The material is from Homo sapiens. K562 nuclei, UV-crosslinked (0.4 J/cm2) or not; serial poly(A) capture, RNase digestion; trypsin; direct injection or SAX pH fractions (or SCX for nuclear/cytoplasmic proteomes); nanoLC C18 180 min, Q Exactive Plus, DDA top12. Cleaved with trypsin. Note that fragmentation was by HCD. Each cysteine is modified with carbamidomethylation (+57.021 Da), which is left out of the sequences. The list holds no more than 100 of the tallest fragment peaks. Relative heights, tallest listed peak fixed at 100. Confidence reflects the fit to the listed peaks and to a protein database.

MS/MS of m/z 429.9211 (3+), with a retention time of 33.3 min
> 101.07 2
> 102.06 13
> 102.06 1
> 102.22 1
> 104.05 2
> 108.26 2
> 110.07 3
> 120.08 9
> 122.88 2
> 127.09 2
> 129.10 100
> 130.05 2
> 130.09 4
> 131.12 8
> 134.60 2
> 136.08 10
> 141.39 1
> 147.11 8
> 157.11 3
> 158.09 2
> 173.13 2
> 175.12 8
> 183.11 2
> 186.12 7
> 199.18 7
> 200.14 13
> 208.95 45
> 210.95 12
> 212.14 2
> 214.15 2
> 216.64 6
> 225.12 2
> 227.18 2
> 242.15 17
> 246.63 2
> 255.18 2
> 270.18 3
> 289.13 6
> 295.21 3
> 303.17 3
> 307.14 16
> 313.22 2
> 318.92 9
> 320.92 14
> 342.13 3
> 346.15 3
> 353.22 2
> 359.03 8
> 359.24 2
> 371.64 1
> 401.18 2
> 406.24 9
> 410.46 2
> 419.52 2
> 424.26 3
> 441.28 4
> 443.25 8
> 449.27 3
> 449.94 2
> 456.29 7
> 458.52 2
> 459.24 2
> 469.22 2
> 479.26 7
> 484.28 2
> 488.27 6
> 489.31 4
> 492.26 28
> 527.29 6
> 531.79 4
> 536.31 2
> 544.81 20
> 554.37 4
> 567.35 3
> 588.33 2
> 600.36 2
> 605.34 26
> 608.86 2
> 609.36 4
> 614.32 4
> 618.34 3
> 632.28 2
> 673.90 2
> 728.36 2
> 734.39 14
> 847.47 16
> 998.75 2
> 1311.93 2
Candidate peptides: {"AKLQIELGKCK": "high"}
Mods: only the fixed ones
Chemical formula: C56H102N16O16S
Calculated mass: 1286.7380 Da
Error: +2.7 ppm
Measured neutral mass: 1286.741 Da
Peak labels:
101.07  immonium Q
102.06  immonium E
129.10  y1-H2O
130.09  y1-NH3
147.11  y1
183.11  b2-NH3
200.14  b2
212.14  b4-H2O++
246.63  y4++
289.13  y2-H2O
295.21  b3-H2O
303.17  y5++
307.14  y2
313.22  b3
346.15  internal GKC
406.24  y10+++
424.26  b4-NH3
441.28  b4
459.24  internal LGKC
479.26  y8-H2O++
484.28  internal LQIE
488.27  y8++
492.26  y4
544.81  y9++
554.37  b5
605.34  y5
608.86  y10++
609.36  y10++ isotope
734.39  y6
847.47  y7